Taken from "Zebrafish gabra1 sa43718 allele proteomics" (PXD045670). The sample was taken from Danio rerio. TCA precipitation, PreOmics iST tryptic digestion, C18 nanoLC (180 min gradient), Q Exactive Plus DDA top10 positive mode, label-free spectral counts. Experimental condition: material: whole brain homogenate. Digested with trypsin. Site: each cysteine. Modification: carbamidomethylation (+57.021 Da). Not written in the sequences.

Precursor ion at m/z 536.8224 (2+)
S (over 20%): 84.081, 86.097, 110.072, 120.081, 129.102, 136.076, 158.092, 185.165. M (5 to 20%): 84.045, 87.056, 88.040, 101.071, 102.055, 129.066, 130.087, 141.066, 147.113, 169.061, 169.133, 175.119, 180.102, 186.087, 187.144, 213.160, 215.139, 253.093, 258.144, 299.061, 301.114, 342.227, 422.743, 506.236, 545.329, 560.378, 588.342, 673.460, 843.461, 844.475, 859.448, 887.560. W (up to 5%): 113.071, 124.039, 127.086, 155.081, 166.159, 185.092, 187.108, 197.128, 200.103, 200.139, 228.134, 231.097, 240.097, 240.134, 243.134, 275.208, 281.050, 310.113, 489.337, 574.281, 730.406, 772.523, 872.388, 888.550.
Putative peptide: NADVIATLKK
Estimated confidence: 99%
Mods: none; Intensity explained: 46%; Bonds covered: 7 of 9; Protein: Hepatoma-derived growth factor-related protein 2 (hdgfl2, Q5XXA7); Taxon: Danio rerio
Ions assigned:
- Imm-K-17, 84.08
- Imm-L/I, 86.10
- a1, 87.06
- Imm-D, 88.04
- y1-18, 129.10
- y1-17, 130.09
- y1, 147.11
- a2, 158.09
- b2-17, 169.06
- b2, 186.09
- y2, 275.21
- b3, 301.11
- y4, 489.34
- y5, 560.38
- y6, 673.46
- y7, 772.52
- y8, 887.56